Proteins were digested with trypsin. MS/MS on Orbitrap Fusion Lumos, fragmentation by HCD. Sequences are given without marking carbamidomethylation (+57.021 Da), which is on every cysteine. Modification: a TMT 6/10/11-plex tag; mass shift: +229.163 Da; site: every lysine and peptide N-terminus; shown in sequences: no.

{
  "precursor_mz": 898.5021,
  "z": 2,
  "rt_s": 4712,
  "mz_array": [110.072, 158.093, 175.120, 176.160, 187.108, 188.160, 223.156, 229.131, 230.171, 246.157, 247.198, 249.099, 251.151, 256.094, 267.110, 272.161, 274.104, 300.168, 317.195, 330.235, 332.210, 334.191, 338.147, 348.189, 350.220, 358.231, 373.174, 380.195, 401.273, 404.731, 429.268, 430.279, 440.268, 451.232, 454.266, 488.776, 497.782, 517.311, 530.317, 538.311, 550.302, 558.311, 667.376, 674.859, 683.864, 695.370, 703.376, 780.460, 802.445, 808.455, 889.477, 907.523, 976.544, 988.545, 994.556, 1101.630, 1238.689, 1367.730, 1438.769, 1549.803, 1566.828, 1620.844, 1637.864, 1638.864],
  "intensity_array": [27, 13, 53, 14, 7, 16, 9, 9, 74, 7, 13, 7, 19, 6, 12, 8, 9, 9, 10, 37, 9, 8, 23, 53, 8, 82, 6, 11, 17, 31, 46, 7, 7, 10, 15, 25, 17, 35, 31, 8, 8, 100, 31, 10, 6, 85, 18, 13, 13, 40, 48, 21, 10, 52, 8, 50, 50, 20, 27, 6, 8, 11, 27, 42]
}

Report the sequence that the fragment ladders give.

The precursor ion (m/z 898.5021, charge 2+) has a neutral mass of 1794.990 Da.

y series, read from the C-terminus, beginning at water plus a proton (19.018):
y1 175.120: +156.102 = R
y2 246.157: +71.037 = A
y3 317.195: +71.038 = A
y4 430.279: +113.084 = L/I
y5 517.311: +87.032 = S
y 703.376: +186.065 = a gap that could be W, or A + D, or E + G
y 802.445: +99.069 = V
y 889.477: +87.032 = S
y 988.545: +99.068 = V
y 1101.630: +113.085 = L/I
y 1238.689: +137.059 = H
y 1367.730: +129.041 = E
y 1438.769: +71.039 = A
Gap between the last y ion and the whole peptide (MH+): 357.23 = Q with the terminal +229.16

Start at 1.007 (a proton) and follow the b series from the N-terminus:
b1 358.231: +357.224 = Q with the terminal +229.16
b2 429.268: +71.037 = A
b3 558.311: +129.043 = E
b4 695.370: +137.059 = H
b5 808.455: +113.085 = L/I
b6 907.523: +99.068 = V
b7 994.556: +87.033 = S

Reading, N- to C-terminus: QAEHLVSV(186.065 Da)SLAAR (unresolved stretches are given as masses). Any L could be I.

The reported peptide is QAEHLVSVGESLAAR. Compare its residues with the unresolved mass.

The gap of 186.065 is GE, calculated 186.064.
Its calculated mass is 1794.979 Da, and the precursor gives 1794.990.

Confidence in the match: confident
Matched peaks: 175.120 (y1), 246.157 (y2), 317.195 (y3), 430.279 (y4), 517.311 (y5), 703.376 (y7), 802.445 (y8), 889.477 (y9), 988.545 (y10), 1101.630 (y11), 1238.689 (y12), 1367.730 (y13), 1438.769 (y14), 358.231 (b1), 429.268 (b2), 558.311 (b3), 695.370 (b4), 808.455 (b5), 907.523 (b6), 994.556 (b7), 497.782 (b7²⁺), 683.864 (b11²⁺), 158.093 (y1-NH3), 229.131 (y2-NH3), 300.168 (y3-NH3), 976.544 (b7-H2O), 488.776 (b7-H2O²⁺), 538.311 (b8-H2O²⁺), 674.859 (b11-H2O²⁺), 330.235 (a1), 401.273 (a2), 530.317 (a3), 667.376 (a4), 780.460 (a5), 187.108 (int(VS)), 223.156 (int(HL-CO)), 249.099 (int(EH-H2O)), 251.151 (int(HL)), 256.094 (int(GES-H2O)), 267.110 (int(EH)), 272.161 (int(SLA)), 274.104 (int(GES)), 338.147 (int(AEH)), 350.220 (int(HLV)), 373.174 (int(SVGE)), 380.195 (int(EHL)), 451.232 (int(AEHL)), 110.072 (Imm-H), 230.171 (tag ion)